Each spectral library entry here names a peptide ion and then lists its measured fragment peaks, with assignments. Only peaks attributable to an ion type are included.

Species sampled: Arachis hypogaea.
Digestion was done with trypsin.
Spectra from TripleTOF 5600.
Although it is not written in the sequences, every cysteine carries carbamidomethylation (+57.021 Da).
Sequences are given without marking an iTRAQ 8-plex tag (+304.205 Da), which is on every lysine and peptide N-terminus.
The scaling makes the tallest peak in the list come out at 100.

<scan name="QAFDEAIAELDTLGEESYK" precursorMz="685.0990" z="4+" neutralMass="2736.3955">
<mass_to_charge>136.078 185.130 305.213 405.277 429.199 433.268 451.316 476.317 504.307 614.374 651.371 701.408 766.405 830.471 895.445 966.479 1016.515 1079.566 1150.589</mass_to_charge>
<rel>38 10 21 11 10 92 100 11 49 29 30 33 64 9 91 11 15 17 8</rel>
<ion>"Y immonium" "int(AI)" "tag ion" "a1" "int(DEAI)" "b1" "y1" "a2" "b2" "y2" "b3" "y3" "b4" "y4" "b5" "b6" "y6" "b7" "b8"</ion>
</scan>
Estimated confidence: near certain